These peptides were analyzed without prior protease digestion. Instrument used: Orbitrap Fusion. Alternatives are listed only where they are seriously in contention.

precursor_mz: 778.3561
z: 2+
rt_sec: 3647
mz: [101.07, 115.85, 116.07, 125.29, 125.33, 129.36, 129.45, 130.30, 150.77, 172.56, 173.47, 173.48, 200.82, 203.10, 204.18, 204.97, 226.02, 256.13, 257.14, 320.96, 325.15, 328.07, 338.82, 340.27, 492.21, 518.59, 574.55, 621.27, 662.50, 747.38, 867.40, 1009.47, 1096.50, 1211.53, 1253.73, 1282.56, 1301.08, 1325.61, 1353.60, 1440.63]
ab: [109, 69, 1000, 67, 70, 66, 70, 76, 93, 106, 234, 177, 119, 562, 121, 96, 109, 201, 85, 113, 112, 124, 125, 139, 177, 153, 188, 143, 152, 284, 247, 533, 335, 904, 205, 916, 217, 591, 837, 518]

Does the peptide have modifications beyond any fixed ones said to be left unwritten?
No.

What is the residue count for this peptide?
Length: 14 residues.

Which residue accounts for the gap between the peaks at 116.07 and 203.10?
The spacing comes out at 87.03. That corresponds to serine (S), residue mass 87.03.

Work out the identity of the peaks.
116.07  y1+ +P
203.10  y2+ +S
492.21  b4+
747.38  b6+ +VR
1009.47  b8+ +FD
1096.50  b9+ +S
1211.53  b10+ +D
1282.56  b11+ +A
1353.60  b12+ +A
1440.63  b13+ +S
256.13  y3-H2O+
1325.61  a12+
101.07  immonium Q

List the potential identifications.
- DTQFVRFDSDAASP (99%)

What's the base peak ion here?
What appears at m/z 116.07 is y1+, namely the last residue (P), charge 1+.

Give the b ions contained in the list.
b4, b6, b8, b9, b10, b11, b12 and b13.

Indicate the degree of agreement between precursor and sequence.
The expected m/z is 778.3548, making the error +1.7 ppm.

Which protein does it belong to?
HLA class I histocompatibility antigen, B alpha chain (HLA-B, P01889), residues 54 to 67; number of other genes with the same peptide: 1.